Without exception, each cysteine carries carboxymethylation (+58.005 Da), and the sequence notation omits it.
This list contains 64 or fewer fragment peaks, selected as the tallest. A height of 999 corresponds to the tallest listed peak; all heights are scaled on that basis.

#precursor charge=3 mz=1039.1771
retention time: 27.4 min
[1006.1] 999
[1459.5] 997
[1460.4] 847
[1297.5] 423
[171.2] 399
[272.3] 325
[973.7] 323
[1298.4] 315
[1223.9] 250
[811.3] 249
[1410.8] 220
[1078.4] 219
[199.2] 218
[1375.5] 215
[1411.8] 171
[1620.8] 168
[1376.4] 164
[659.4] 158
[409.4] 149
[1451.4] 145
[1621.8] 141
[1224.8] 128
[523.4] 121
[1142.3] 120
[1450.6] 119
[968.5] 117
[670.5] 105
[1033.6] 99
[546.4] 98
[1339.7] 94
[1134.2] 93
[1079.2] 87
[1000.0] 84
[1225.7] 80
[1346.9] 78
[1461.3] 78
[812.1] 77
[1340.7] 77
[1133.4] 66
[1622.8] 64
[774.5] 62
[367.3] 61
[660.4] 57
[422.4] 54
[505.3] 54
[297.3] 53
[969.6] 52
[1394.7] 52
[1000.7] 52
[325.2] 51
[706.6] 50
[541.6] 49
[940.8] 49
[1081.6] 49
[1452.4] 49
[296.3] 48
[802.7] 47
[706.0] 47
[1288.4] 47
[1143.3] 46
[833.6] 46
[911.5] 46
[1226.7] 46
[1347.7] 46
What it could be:
* TPPAGVFYQGW[Dioxidation]SATPIANGSLGHDIHHPR | fair
Precursor neutral mass: 3114.509 Da
Labelled peaks: 171.2 a2, 199.2 b2, 272.3 y2, 296.3 b3, 367.3 b4, 409.4 y3, 505.3 b6-H2O, 523.4 b6, 541.6 y9++, 546.4 y4, 659.4 y5, 660.4 y5 iso1, 670.5 b7, 706.0 y13++, 774.5 y6, 811.3 y15++, 833.6 b8, 911.5 y7, 968.5 y8, 969.6 y8 iso1, 1000.7 b10-H2O, 1033.6 precursor-H2O+++, 1078.4 y20++, 1081.6 y9, 1142.3 y21++, 1223.9 y22++, 1297.5 y23++, 1339.7 y12, 1340.7 y12 iso1, 1346.9 y24++, 1375.5 y25++, 1394.7 b13, 1410.8 y13 or y26++, 1459.5 y27++, 1620.8 y15, 1621.8 y15 iso1

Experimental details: The enzyme used for digestion was trypsin. Setup: Orbitrap Fusion Lumos, HCD. Fragment tolerance: 0.5 m/z.